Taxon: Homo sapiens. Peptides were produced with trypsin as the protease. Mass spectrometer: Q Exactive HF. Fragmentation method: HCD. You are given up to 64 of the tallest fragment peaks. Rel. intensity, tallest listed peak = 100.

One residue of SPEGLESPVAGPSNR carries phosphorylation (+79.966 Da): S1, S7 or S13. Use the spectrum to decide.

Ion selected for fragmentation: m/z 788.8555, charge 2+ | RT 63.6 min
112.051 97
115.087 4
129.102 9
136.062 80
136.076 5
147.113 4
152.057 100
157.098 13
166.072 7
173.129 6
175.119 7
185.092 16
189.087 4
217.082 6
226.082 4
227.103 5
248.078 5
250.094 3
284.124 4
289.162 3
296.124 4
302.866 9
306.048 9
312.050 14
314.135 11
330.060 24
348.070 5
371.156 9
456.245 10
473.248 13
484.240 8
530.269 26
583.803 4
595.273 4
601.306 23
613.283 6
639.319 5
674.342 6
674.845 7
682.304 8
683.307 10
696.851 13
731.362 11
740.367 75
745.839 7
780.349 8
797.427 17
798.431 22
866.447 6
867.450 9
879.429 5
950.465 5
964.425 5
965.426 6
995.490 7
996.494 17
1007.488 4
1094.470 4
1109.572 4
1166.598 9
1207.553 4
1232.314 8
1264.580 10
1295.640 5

SPEGLES[+79.9663]PVAGPSNR, modified at S7. The assignment to S7 agrees with b2 at 185.092, b3 at 314.135 and b4 at 371.156, while the assignment to S1 does not. Agreement with y5 at 530.269, y6 at 601.306 and y8 at 797.427 is found for S7 but not for S13.

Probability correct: 99%
Fragment annotation: 157.098 = a2 | 175.119 = y1 | 185.092 = b2 | 284.124 = PEG internal | 289.162 = y2 | 296.124 = b3-18 | 314.135 = b3 | 371.156 = b4 | 456.245 = a5 | 473.248 = y4 | 484.240 = b5 | 530.269 = y5 | 595.273 = b6-18 | 601.306 = y6 | 613.283 = b6 | 682.304 = b7-98 | 780.349 = p-17^2 | 797.427 = y8 | 866.447 = y9-98 | 964.425 = y9 | 965.426 = y9 iso1 | 995.490 = y10-98